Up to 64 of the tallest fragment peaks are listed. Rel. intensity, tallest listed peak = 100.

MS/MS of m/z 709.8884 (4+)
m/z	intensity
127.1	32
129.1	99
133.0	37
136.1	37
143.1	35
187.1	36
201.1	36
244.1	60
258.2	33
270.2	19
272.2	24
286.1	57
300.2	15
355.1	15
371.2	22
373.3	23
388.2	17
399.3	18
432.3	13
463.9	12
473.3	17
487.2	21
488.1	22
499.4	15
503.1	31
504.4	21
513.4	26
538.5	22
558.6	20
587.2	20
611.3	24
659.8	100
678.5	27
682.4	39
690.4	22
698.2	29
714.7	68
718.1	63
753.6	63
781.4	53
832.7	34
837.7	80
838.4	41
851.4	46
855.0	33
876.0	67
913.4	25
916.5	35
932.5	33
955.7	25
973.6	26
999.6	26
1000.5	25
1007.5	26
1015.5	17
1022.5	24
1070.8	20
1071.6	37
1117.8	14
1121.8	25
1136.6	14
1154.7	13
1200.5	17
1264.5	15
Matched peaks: {"y1-H2O+": 129.1, "y2+": 244.1, "a2+": 258.2, "b2+": 286.1, "y3-NH3+": 355.1, "a3+": 371.2, "b3+": 399.3, "b8++": 487.2, "y6+": 611.3, "y19+++": 659.8, "y12++": 682.4, "y13++": 718.1, "y14++": 753.6, "y7+": 781.4, "b16++ or y24+++": 851.4, "y17++": 876.0, "y25+++": 913.4, "y18++": 932.5, "b8+": 973.6, "y9+": 1007.5, "b11+": 1200.5, "y11+": 1264.5}
Best candidate: VWIFKGEILGGMAAVEQPEK[+42.0470]PAAQPK, 85%
PTMs: trimethylation on K20; Formula: C132H210N32O35S; Mass error: -3.9 ppm; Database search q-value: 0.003; Stretches of unproven order: F4-E7, E16-Q17, P18-E19, P21-Q24, P25-K26

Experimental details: Proteolysis was carried out with trypsin. Spectra were acquired by HCD fragmentation; the instrument was Orbitrap Fusion. Expect fragment mass errors of up to 0.5 m/z.